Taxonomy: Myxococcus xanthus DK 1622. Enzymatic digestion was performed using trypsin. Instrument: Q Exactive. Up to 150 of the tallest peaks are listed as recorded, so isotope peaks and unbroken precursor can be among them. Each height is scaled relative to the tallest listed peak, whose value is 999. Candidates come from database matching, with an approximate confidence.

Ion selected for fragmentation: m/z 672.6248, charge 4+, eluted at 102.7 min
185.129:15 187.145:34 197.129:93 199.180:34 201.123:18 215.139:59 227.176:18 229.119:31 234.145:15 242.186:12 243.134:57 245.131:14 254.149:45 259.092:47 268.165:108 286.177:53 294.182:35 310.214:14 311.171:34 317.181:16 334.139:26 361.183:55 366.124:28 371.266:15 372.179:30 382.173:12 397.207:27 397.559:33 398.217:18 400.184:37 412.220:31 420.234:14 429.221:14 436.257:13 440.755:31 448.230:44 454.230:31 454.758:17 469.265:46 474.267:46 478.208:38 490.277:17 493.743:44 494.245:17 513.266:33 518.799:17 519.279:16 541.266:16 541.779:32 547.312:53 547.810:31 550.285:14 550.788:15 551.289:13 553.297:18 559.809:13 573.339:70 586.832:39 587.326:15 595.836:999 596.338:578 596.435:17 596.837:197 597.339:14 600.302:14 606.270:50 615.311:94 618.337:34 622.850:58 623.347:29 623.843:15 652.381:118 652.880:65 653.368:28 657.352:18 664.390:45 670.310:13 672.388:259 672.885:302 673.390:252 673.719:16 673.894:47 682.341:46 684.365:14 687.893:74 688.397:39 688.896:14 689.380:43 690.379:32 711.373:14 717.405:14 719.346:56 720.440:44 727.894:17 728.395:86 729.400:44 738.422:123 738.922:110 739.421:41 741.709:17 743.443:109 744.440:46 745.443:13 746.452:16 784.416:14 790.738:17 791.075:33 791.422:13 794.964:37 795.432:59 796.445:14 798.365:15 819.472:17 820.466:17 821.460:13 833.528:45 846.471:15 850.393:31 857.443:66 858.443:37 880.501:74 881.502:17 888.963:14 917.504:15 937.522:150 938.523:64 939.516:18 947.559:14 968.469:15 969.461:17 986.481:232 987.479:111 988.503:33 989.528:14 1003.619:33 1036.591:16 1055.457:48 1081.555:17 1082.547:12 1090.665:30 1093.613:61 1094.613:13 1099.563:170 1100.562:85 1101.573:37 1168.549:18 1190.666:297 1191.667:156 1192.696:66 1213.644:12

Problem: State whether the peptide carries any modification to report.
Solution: No reportable modification.

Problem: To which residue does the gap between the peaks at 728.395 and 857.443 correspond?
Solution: A difference of 129.048 is observed; it matches glutamate (E), residue mass 129.043.

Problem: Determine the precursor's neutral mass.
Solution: The calculation (m/z − 1.00728) × 4 returns 2686.470 Da.

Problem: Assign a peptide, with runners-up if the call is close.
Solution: KTSPSNIEELLTALPGVGHAVVLGER (99%)

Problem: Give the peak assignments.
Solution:
y3 361.183
y4 474.267
y5 573.339
y7 743.443
y8 880.501
y8++ 440.755
y9 937.522
y9++ 469.265
y10 1036.591
y10++ 518.799
y11 1093.613
y11++ 547.312
y12 1190.666
y12++ 595.836
y12+++ 397.559
y13++ 652.381
y14++ 687.893
y15++ 738.422
y16++ 794.964
b3 317.181
b6 615.311
b7 728.395
b8 857.443
b8++ 429.221
b9 986.481
b9++ 493.743
b10 1099.563
b10++ 550.285
b12++ 657.352
y12-H2O++ 586.832
y12-NH3++ 587.326
b4-NH3 397.207
b7-NH3 711.373
b9-H2O 968.469
b9-NH3 969.461
b10-H2O 1081.555
AL internal 185.129
LT-CO internal 187.145
LT-H2O internal 197.129
LL-CO internal 199.180
LT internal 215.139
LL internal 227.176
IE internal 243.134
PGV internal 254.149
EE internal 259.092
LPG internal 268.165
LTA internal 286.177
PGVG internal 311.171
IEE internal 372.179
PSNI internal 412.220
PGVGH internal 448.230
PSNIE internal 541.266
PSNIEE internal 670.310
b9++ iso1 494.245
y11++ iso1 547.810
b10++ iso1 550.788
b10++ iso2 551.289
y12++ iso1 596.338
y12++ iso2 596.837
y12++ iso3 597.339
y13++ iso1 652.880
y14++ iso1 688.397
y14++ iso2 688.896
b7 iso1 729.400
y15++ iso1 738.922
y15++ iso2 739.421
y7 iso1 744.440
y7 iso2 745.443
b8 iso1 858.443
y8 iso1 881.502
y9 iso1 938.523
b9 iso1 987.479
y11 iso1 1094.613
b10 iso1 1100.562
b10 iso2 1101.573
y12 iso1 1191.667

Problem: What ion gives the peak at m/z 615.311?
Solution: m/z 615.311 is identified as b6, representing the first 6 residues (KTSPSN), charge 1+.

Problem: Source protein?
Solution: Long-chain-fatty-acid--CoA ligase (MXAN_3518, Q1D6L1), residues 483 to 508.

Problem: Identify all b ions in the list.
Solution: b3, b6, b7, b8, b9, b10 and b12.

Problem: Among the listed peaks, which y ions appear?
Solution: y3, y4, y5, y7, y8, y9, y10, y11, y12, y13, y14, y15 and y16.